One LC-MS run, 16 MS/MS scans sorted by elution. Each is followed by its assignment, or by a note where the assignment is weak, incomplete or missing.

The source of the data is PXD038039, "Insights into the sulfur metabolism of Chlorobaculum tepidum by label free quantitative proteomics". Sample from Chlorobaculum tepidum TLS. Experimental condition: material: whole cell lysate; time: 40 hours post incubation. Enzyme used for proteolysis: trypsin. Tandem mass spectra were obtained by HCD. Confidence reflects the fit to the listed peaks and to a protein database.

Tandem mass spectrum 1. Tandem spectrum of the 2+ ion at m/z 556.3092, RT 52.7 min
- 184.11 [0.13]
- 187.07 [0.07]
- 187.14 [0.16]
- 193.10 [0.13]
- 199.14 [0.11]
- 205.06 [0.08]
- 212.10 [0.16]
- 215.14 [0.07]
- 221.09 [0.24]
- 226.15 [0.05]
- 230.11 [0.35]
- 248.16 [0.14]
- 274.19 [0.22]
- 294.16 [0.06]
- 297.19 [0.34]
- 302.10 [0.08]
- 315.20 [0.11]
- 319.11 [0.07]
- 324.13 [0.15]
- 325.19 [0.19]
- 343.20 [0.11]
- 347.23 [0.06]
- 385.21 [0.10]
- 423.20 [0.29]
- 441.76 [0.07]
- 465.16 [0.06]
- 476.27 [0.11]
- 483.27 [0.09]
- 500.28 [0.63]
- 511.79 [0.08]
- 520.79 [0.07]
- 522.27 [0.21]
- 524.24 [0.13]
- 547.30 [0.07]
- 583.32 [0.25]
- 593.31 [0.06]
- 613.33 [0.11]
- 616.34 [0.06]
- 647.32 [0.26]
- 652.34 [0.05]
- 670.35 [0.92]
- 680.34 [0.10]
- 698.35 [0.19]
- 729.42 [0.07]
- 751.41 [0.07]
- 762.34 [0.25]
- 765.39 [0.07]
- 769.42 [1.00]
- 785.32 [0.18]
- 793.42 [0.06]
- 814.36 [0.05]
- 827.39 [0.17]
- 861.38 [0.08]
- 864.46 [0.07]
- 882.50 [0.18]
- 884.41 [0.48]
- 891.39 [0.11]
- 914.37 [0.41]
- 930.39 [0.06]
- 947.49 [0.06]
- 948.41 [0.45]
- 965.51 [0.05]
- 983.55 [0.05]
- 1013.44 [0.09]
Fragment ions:
212.10: b3-H2O
230.11: b3
248.16: y2
294.16: int VGH
315.20: a4
324.13: int GHE
325.19: b4-H2O
343.20: b4
347.23: y3
385.21: y7²⁺
423.20: int VGHE
441.76: y8²⁺
476.27: y4
483.27: y9-H2O²⁺
511.79: y10-H2O²⁺
520.79: y10²⁺
547.30: parent-H2O²⁺
613.33: y5
652.34: y6-H2O
670.35: y6
751.41: y7-H2O
765.39: b8
769.42: y7
864.46: b9
882.50: y8
947.49: b10-H2O
965.51: b10
983.55: y9
Peptide call: AGTIVGHEVTK, 99%

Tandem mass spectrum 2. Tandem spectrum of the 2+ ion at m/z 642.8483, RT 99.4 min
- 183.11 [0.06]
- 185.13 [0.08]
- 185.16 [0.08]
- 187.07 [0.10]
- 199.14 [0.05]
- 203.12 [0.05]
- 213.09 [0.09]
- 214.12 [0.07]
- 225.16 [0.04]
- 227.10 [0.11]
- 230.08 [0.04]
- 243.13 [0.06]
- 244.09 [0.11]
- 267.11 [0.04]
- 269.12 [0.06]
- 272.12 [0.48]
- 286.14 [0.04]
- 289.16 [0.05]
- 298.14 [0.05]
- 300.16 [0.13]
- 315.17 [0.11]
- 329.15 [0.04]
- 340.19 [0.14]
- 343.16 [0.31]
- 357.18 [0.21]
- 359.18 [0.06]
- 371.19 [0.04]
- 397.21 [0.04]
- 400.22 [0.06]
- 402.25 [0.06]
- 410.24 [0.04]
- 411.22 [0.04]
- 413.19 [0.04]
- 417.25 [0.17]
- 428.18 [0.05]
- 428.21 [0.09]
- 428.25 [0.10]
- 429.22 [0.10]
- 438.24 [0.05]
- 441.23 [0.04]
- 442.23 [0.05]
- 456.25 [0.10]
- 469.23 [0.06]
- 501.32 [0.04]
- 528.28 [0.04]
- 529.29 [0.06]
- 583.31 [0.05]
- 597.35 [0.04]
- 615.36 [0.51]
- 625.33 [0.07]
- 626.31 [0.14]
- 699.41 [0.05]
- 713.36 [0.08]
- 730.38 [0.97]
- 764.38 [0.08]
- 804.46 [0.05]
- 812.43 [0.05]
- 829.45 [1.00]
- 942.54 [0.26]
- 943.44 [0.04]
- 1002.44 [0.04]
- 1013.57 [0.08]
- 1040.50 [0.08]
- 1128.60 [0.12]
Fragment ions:
185.13: int AL
187.07: int DA
214.12: int NV
230.08: int N[+0.9840]N
272.12: b3
286.14: int VDA
289.16: y2
300.16: int DAL
315.17: a4
329.15: int VN[+0.9840]N
343.16: b4
402.25: y3
428.21: int VN[+0.9840]NV
428.25: a5
438.24: b5-H2O
442.23: int LVN[+0.9840]N
456.25: b5
501.32: y4
615.36: y5
713.36: y6-NH3
730.38: y6
812.43: y7-NH3
829.45: y7
942.54: y8
1013.57: y9
1128.60: y10
Peptide call: GVDALVN[+0.9840]NVINR, 98%

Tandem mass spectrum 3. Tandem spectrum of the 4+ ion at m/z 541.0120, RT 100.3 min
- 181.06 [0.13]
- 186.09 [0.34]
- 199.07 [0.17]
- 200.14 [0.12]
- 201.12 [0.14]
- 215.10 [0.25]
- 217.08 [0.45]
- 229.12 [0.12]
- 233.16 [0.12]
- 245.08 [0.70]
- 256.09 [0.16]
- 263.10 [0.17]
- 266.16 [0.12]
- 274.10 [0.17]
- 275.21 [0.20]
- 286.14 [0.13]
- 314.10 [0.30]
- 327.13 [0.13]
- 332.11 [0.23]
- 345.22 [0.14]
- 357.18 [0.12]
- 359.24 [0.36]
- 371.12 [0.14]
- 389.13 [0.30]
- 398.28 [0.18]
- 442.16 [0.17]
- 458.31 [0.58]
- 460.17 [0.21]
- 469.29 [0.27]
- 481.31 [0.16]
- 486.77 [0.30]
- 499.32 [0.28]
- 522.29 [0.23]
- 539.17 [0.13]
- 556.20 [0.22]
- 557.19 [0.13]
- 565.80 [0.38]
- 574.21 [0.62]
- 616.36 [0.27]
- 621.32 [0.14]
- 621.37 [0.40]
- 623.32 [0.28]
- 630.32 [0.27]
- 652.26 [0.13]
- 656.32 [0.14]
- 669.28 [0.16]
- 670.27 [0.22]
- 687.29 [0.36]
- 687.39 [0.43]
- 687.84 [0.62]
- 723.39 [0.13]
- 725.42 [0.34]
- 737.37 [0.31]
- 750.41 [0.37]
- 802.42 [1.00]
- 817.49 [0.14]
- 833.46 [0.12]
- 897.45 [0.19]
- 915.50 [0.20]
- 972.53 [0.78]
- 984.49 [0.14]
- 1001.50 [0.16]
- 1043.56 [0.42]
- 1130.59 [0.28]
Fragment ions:
186.09: b2
199.07: int TD-H2O
201.12: int DI-CO
215.10: int VD
217.08: int TD
229.12: int DI
245.08: int DE
256.09: int DGT-H2O
266.16: int HK
274.10: int DGT
275.21: y2
286.14: int GID
314.10: int DES-H2O
332.11: int DES
357.18: int AGID
389.13: int DGTD
442.16: b5-NH3
469.29: y4
486.77: y9²⁺
522.29: y10²⁺
556.20: b6-H2O
557.19: b6-NH3
565.80: y11²⁺
574.21: b6
616.36: y5
621.32: y12-H2O²⁺
630.32: y12²⁺
669.28: b7-H2O
670.27: b7-NH3
687.29: b7
687.39: y6
687.84: y13²⁺
737.37: y14²⁺
802.42: y7
915.50: y8
972.53: y9
1043.56: y10
1130.59: y11
Peptide call: NADGTDIVDESAGIDAFGHKK picked at isotope +1, 99%

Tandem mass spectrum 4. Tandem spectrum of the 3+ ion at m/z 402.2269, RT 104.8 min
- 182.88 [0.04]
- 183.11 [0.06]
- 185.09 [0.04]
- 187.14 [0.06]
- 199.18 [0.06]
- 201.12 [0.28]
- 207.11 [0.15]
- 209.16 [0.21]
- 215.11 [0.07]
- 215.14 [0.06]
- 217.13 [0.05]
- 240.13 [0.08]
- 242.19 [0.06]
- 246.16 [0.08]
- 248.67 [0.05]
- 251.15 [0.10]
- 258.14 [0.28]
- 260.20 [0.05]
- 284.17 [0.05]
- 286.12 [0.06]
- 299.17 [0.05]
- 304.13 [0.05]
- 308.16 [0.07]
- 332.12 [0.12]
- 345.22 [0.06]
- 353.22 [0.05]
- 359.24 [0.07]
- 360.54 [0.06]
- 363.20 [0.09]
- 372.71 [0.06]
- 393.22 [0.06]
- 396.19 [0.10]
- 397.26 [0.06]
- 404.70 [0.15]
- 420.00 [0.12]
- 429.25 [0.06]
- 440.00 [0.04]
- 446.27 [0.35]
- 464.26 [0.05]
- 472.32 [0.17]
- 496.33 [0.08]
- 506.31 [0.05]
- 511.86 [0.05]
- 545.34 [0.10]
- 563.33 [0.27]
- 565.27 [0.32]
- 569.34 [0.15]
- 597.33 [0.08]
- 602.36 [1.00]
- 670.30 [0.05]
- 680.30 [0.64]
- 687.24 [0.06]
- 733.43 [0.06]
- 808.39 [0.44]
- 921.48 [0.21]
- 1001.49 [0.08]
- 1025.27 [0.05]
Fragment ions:
363.20: y3
396.19: y6-NH3²⁺
404.70: y6²⁺
565.27: y4
680.30: y5
808.39: y6
921.48: y7
Peptide call: LGIIKDW[+15.9949]TSR, 75%

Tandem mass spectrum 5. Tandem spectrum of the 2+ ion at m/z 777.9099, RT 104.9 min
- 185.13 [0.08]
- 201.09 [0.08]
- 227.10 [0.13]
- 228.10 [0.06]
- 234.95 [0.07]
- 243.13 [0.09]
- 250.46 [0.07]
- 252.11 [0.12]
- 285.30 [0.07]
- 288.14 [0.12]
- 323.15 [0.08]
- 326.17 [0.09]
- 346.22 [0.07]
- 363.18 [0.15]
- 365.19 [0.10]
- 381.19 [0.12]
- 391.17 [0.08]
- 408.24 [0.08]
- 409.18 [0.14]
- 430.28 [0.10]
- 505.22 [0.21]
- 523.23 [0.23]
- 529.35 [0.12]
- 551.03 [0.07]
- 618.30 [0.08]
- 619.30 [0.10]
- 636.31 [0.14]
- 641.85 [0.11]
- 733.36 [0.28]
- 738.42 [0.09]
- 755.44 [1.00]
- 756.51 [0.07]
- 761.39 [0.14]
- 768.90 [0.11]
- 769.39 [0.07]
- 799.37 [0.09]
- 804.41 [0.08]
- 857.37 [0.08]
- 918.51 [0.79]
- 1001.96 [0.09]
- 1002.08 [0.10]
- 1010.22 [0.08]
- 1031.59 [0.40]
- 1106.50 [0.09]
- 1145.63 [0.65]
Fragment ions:
185.13: int AL
201.09: b2
227.10: int PE
252.11: int HN
323.15: int AHN
326.17: int PEV
365.19: int HNL
381.19: a4
391.17: b4-H2O
409.18: b4
430.28: y4
505.22: b5-H2O
523.23: b5
529.35: y5
618.30: b6-H2O
619.30: b6-H2O 13C
636.31: b6
641.85: y11²⁺
738.42: y7-NH3
755.44: y7
768.90: parent-NH3²⁺
799.37: b7
918.51: y8
1031.59: y9
1145.63: y10
Peptide call: EAAHNLYPEVAALR picked at isotope +1, 99%

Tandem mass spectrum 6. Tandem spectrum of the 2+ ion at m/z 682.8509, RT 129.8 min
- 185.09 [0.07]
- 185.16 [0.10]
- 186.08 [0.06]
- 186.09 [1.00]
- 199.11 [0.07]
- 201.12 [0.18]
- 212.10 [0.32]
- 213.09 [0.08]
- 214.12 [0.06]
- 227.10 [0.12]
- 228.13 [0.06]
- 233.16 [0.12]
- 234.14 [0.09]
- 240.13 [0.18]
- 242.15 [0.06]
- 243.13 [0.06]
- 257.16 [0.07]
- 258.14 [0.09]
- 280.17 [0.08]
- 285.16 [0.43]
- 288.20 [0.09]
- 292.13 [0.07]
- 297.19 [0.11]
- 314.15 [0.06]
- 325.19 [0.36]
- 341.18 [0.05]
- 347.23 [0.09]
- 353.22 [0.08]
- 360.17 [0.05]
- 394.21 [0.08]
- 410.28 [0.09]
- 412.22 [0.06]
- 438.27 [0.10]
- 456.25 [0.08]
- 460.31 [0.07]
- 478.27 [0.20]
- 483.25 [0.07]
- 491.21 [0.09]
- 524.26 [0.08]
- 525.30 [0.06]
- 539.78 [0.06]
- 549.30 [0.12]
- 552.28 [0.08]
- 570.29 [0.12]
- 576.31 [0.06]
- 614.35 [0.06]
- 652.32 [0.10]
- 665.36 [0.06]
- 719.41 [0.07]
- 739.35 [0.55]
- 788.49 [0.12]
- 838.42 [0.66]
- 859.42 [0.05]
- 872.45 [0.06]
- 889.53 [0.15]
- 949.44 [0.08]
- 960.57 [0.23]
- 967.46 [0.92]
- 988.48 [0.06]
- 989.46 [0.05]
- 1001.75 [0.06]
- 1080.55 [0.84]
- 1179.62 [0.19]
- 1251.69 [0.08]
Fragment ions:
186.09: b2
214.12: int NV
243.13: int LE
257.16: a3
285.16: b3
360.17: y2-NH3
456.25: int NVLE
524.26: y3
652.32: y4
739.35: y5
838.42: y6
949.44: y7-H2O
967.46: y7
1080.55: y8
1179.62: y9
Peptide call: ANVLEVSQFW[+15.9949]R, 75%

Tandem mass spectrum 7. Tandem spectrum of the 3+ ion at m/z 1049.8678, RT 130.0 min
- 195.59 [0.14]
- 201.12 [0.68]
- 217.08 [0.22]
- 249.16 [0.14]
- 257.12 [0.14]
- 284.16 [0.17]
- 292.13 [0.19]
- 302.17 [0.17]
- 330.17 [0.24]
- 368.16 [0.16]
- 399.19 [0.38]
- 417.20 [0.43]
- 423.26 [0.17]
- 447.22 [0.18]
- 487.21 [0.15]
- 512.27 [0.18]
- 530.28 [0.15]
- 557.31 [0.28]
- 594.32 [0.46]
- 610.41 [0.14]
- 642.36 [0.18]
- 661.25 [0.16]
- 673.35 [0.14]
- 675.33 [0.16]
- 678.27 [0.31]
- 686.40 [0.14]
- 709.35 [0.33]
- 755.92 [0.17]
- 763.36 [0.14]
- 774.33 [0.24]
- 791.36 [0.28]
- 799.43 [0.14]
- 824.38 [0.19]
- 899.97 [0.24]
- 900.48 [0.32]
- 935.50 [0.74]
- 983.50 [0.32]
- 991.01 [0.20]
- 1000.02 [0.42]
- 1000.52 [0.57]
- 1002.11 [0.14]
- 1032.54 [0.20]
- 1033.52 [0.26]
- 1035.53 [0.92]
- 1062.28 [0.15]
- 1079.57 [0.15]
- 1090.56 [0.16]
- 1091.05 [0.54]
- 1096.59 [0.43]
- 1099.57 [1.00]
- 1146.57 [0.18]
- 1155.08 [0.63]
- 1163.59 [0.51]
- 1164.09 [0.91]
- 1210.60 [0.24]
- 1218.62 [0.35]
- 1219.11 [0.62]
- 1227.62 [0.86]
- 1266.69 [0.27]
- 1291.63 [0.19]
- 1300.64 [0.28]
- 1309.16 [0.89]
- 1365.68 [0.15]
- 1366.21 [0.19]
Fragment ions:
201.12: b2
217.08: int TD
257.12: int QQ
284.16: b3-H2O
292.13: int YQ
302.17: b3
330.17: int ITD
399.19: b4-H2O
417.20: b4
512.27: b5-H2O
530.28: b5
557.31: y9²⁺
642.36: y11²⁺
675.33: b6-H2O
686.40: y5
755.92: y13²⁺
799.43: y14²⁺
899.97: y16²⁺
900.48: y16²⁺ 13C
935.50: y17²⁺
983.50: y8-NH3
991.01: y18-H2O²⁺
1000.02: y18²⁺
1000.52: y8
1035.53: y19²⁺
1090.56: y20-H2O²⁺
1091.05: y20-NH3²⁺
1096.59: y9-NH3
1099.57: y20²⁺
1155.08: y21-NH3²⁺
1163.59: y21²⁺
1164.09: y21²⁺ 13C
1218.62: y22-H2O²⁺
1219.11: y22-NH3²⁺
1227.62: y22²⁺
1266.69: y11-NH3
1300.64: y23-NH3²⁺
1309.16: y23²⁺
Peptide call: SITDLYQQQAEASNSNLAVINAENQLRR picked at isotope +1, 99%

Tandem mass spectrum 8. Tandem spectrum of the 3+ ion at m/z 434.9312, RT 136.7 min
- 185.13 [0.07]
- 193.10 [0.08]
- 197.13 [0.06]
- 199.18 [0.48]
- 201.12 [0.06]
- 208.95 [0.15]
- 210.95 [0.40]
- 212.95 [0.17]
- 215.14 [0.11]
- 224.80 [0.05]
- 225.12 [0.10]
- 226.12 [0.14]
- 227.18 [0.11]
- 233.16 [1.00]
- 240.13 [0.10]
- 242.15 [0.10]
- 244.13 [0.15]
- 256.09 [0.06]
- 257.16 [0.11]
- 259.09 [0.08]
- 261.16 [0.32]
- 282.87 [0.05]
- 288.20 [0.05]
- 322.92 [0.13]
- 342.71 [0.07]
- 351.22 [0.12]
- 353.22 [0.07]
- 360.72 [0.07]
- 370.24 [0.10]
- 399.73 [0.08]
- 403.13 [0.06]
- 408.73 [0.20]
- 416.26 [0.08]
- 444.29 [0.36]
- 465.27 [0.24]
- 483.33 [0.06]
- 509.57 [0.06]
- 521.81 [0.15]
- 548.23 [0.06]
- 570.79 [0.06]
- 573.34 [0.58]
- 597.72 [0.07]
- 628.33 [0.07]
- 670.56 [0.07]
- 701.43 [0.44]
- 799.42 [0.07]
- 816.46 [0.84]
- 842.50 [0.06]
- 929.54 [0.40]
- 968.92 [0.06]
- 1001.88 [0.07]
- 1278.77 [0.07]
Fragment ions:
199.18: int LI-CO
227.18: int LI
233.16: a2
244.13: int DK
257.16: y2-NH3
261.16: b2
342.71: y6-NH3²⁺
351.22: y6²⁺
370.24: y3-NH3
399.73: y7-H2O²⁺
408.73: y7²⁺
444.29: y4
465.27: y8²⁺
521.81: y9²⁺
573.34: y5
701.43: y6
799.42: y7-NH3
816.46: y7
929.54: y8
Peptide call: LFLIDKEGIVR, 99%

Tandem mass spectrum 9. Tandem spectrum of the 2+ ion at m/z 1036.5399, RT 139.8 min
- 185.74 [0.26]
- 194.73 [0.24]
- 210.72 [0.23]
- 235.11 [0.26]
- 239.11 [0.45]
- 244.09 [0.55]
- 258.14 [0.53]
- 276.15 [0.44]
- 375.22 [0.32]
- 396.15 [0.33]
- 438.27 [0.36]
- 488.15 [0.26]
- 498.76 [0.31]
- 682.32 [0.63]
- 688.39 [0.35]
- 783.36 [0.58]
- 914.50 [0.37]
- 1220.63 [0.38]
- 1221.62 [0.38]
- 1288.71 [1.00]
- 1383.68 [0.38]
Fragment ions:
235.11: int YA
239.11: int HT
244.09: b2
258.14: y2-H2O
276.15: y2
375.22: y3
438.27: int PILN
682.32: b6
688.39: y6
783.36: b7
914.50: y16²⁺
1220.63: b11
1288.71: y11
1383.68: b12
Peptide call: NETSLHTPILNYALEVEK picked at isotope +1, 90%

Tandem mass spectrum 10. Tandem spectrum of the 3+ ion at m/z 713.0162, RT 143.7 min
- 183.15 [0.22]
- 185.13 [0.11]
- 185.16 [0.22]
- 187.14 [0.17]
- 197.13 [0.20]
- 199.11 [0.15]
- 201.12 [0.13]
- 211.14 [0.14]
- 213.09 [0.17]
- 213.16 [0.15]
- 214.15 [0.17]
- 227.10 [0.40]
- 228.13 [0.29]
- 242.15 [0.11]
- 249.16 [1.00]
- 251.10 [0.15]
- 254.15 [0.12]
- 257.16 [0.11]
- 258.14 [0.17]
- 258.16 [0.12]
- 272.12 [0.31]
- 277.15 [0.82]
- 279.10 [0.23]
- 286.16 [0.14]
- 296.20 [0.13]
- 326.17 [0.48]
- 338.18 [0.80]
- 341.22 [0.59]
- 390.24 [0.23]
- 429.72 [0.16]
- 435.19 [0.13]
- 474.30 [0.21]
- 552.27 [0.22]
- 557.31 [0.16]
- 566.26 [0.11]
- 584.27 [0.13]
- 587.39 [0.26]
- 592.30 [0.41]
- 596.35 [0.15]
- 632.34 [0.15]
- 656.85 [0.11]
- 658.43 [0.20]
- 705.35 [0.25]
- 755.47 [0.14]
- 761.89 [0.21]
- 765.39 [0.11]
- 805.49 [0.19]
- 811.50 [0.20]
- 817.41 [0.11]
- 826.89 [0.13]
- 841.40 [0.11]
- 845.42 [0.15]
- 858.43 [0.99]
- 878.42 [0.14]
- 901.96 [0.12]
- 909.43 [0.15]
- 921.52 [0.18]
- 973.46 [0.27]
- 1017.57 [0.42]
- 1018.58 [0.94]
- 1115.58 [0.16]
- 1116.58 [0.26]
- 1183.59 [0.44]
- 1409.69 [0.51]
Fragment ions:
257.16: y2-NH3
272.12: b3
435.19: b4
474.30: y4
587.39: y5
658.43: y6
805.49: y7
1017.57: y9
1018.58: y9 13C
Peptide call: GVDYVYSTSM[+15.9949]PDFALVTVR picked at isotope +1, 90%

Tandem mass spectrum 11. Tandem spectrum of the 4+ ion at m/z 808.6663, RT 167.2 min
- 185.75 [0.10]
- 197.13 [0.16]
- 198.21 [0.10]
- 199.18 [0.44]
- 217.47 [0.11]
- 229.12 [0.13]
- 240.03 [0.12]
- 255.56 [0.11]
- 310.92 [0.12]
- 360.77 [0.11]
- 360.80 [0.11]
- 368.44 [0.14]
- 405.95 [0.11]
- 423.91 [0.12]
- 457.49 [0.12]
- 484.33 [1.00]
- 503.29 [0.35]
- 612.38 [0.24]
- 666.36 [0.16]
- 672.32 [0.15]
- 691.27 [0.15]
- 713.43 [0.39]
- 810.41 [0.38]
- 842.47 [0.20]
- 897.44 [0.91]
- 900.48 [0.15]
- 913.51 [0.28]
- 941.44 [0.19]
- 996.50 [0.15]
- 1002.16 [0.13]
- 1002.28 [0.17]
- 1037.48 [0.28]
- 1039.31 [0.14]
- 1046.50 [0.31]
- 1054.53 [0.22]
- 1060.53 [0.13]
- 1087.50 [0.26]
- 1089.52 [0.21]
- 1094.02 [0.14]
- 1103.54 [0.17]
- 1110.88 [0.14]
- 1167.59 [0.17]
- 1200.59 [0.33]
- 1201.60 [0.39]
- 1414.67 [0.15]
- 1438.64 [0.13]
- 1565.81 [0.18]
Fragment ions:
199.18: a2
484.33: y4
612.38: y5
713.43: y6
842.47: y7
900.48: y16-H2O²⁺
913.51: y8
1087.50: b10
1200.59: b11
1201.60: b11 13C
Peptide call: LLDTYSHADAIPDPEHDLSLLAETQPVLR picked at isotope +2, 90%

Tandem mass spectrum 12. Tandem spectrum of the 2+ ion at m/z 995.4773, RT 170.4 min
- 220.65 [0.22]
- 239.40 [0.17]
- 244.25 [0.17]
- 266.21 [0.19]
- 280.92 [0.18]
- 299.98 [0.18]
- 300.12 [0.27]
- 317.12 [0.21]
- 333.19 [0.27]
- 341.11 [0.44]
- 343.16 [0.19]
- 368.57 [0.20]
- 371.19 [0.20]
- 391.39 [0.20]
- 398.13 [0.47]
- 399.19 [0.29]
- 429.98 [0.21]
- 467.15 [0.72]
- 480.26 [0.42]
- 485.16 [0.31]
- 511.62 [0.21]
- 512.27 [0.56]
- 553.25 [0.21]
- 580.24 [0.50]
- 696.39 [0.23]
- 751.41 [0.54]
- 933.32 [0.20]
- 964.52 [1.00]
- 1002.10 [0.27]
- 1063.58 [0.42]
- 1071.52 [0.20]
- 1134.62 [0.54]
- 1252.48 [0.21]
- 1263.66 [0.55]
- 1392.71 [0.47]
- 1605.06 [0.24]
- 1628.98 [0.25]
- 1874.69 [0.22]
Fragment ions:
333.19: y3
341.11: b4
398.13: b5
467.15: b6-H2O
480.26: y4
485.16: b6
580.24: b7-H2O
751.41: y7
964.52: y9
1063.58: y10
1134.62: y11
1263.66: y12
1392.71: y13
Peptide call: EN[-17.0265]GGGSLEEAVNVTGLFTGR, 70%

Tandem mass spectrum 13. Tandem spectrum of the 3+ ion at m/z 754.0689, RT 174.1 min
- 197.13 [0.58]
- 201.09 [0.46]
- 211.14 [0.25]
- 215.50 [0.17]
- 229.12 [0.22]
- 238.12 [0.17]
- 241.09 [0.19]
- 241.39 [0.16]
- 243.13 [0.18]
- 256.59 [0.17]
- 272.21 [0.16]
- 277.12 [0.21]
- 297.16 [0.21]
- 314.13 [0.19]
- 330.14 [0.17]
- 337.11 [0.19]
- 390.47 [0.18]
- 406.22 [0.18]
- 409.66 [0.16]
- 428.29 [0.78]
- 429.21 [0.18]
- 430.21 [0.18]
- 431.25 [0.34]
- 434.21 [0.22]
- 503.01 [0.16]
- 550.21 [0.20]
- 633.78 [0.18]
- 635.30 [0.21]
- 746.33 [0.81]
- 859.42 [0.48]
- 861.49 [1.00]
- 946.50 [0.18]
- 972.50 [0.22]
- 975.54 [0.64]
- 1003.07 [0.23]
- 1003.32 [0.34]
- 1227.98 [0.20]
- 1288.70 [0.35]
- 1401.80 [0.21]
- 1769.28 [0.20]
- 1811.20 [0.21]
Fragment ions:
197.13: b2
201.09: int AE
229.12: int DI
243.13: int EL
297.16: int PAQ
428.29: y4
431.25: y8²⁺
434.21: int PAQH
746.33: b7
859.42: b8
861.49: y8
972.50: b9
975.54: y9
1288.70: y12
Peptide call: PVFSAEDILAELNPAQHPALK, 90%

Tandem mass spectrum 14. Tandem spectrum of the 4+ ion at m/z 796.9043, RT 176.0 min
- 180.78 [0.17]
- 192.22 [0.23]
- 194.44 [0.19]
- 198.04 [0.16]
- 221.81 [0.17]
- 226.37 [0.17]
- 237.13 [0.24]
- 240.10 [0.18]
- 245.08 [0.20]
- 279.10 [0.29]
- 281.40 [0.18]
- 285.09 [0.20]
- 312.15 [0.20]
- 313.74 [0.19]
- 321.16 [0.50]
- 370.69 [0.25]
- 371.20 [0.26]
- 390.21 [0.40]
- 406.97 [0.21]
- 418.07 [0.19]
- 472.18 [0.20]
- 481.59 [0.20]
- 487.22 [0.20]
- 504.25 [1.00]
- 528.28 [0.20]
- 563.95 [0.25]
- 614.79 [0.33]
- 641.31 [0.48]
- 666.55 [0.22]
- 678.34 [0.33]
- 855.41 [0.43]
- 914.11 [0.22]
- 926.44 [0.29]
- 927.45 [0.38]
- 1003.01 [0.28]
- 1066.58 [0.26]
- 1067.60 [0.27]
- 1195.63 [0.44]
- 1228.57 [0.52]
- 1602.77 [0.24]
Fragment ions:
237.13: int VH
245.08: int DE
279.10: int YD
312.15: y6-H2O²⁺
321.16: y6²⁺
370.69: y7²⁺
371.20: y7²⁺ 13C
390.21: y4
487.22: y5-NH3
504.25: y5
641.31: y6
678.34: y13²⁺
855.41: y8
926.44: y9
927.45: y9 13C
1066.58: b8
1195.63: b9
1602.77: b12
Peptide call: VWRLPLWDEYDELIKSDVADVHNTGGR picked at isotope +1, 90%

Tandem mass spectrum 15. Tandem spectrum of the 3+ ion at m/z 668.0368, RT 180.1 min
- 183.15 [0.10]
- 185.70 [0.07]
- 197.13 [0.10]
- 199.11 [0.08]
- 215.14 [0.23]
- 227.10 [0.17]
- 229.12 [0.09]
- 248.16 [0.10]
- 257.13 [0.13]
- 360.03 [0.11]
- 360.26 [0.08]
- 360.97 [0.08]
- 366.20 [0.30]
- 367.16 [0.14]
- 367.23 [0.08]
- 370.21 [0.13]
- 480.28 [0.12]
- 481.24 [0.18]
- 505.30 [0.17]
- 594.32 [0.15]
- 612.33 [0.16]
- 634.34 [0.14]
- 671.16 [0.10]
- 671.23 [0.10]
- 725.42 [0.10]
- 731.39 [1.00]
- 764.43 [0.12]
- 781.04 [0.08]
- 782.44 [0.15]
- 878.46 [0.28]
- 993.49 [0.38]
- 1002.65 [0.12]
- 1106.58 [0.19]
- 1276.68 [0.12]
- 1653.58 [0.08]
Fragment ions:
199.11: int PE-CO
215.14: a2
227.10: int PE
229.12: int LD
248.16: y2
257.13: int AGQ
366.20: y7²⁺
370.21: int LAGQ
481.24: b5-H2O
505.30: y5
594.32: b6-H2O
612.33: b6
634.34: y6
725.42: b7
731.39: y7
764.43: b8-H2O
782.44: b8
878.46: y8
993.49: y9
1106.58: y10
1276.68: y12
Peptide call: ELAGQLIGLLDFPEGTVTK picked at isotope +1, 99%

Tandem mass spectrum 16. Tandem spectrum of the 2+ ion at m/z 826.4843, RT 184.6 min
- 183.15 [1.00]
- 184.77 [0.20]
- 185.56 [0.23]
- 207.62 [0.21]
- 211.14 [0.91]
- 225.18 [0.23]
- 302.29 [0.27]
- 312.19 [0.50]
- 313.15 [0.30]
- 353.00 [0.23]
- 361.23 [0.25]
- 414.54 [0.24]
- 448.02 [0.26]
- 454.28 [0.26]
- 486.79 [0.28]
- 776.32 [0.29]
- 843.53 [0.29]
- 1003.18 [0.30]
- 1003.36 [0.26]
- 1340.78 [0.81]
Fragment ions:
183.15: a2
211.14: b2
312.19: b3
843.53: y8
1340.78: y13
Peptide call: PITPASEILQTLAGLK, 60%